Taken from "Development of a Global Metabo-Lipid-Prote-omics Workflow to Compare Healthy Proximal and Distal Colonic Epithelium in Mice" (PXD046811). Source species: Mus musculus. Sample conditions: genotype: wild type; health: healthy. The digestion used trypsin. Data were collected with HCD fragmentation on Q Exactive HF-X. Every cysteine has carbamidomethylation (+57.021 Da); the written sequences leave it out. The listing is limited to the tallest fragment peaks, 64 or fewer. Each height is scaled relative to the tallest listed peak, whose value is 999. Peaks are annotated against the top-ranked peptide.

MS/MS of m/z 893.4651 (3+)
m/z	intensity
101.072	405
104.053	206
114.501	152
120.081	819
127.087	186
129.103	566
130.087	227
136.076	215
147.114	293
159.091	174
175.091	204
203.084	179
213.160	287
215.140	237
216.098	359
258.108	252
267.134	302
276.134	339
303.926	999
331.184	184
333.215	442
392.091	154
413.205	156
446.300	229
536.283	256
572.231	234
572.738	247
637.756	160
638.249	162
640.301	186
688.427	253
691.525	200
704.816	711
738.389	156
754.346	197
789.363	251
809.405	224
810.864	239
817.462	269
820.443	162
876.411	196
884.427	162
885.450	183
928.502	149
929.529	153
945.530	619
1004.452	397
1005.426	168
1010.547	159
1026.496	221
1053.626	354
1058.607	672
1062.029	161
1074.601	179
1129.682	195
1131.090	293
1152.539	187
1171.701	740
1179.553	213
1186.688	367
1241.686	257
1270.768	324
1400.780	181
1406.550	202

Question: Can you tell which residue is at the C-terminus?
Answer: K, lysine.

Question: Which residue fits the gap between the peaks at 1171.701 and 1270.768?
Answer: The separation is 99.067, consistent with valine (V) at residue mass 99.068.

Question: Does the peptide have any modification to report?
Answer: No modifications to list.

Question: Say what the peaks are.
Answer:
147.114,y_1 +K
333.215,y_3 +SV
446.300,y_4 +L
688.427,y_6 +LE
945.530,y_8 +QE
1058.607,y_9 +L
1171.701,y_10 +I
1270.768,y_11 +V
1131.090,y_20++
331.184,b_3 +KAM
789.363,b_8
1004.452,b_10 +SQ
704.816,b_13++ +FQE
754.346,b_14++ +V
129.103,y_1-H2O
130.087,y_1-NH3
215.140,y_4-NH3++
928.502,y_8-NH3
213.160,internal VI
216.098,internal SQ
258.108,internal QE
276.134,internal QF
101.072,immonium Q
104.053,immonium M
120.081,immonium F

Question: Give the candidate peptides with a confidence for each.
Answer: KAMSQDGASQFQEVILQELELSVK
ID confidence: 0.99
Runners-up: n/a

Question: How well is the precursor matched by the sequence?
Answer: The mass error is +3.8 ppm, as the calculated m/z is 893.4617.

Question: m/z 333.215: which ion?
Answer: It is y_3 at m/z 333.215: the last 3 residues (SVK), charge 1+.